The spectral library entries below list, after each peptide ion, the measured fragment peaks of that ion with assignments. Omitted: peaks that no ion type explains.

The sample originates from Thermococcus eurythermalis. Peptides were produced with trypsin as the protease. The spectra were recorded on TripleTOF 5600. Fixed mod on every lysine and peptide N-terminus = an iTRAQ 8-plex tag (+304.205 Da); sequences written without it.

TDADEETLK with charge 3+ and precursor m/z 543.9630
305.2112 : 10 [tag ion]
451.3184 : 100 [y(1)]
521.2827 : 37 [b(2)]
564.3949 : 29 [y(2)]
592.3214 : 15 [b(3)]
665.4418 : 14 [y(3)]
707.3530 : 60 [b(4)]
836.3948 : 28 [b(5)]
937.4417 : 11 [a(6)]
965.4548 : 9 [b(6)]
1048.4608 : 9 [b(7)-H2O]
Conf.: 99%